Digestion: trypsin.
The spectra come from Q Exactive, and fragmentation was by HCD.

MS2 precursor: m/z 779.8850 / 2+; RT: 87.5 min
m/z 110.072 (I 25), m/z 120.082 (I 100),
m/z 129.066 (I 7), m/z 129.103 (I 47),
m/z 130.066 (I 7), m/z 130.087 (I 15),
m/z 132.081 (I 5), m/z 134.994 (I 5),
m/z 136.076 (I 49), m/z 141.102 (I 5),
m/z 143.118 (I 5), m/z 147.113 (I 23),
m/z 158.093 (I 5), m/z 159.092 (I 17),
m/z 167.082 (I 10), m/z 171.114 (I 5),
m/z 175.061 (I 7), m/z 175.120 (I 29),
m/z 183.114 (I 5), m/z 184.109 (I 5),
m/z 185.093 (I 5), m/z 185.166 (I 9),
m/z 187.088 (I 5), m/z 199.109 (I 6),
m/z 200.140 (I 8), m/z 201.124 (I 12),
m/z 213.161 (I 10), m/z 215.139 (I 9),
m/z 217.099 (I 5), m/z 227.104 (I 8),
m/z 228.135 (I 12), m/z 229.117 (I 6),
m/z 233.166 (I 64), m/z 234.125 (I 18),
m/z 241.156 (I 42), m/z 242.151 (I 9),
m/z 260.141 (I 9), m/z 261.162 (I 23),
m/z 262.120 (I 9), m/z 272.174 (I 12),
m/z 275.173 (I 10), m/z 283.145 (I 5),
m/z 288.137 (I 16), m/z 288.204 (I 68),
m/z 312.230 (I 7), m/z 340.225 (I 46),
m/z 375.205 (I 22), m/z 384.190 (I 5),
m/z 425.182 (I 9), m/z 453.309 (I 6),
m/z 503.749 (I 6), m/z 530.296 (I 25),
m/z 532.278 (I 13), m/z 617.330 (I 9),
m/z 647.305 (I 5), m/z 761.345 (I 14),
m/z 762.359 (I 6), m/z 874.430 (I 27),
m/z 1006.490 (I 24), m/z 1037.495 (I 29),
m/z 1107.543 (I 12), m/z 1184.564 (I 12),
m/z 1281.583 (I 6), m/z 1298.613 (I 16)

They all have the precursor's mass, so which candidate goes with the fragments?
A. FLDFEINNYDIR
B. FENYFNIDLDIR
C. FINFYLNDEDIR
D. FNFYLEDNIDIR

Which one? C, FINFYLNDEDIR.

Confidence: very high
Marked peaks: 120.08 [imm F], 136.08 [imm Y], 158.09 [y1-NH3], 175.12 [y1], 200.14 [int. IN-CO], 228.14 [int. IN], 233.17 [a2], 234.13 [int. NF-CO], 261.16 [b2], 262.12 [int. NF], 288.20 [y2], 375.21 [b3], 425.18 [int. NFY], 532.28 [y4], 647.31 [y5], 761.35 [y6], 874.43 [y7], 1037.50 [y8], 1184.56 [y9], 1281.58 [y10-NH3], 1298.61 [y10]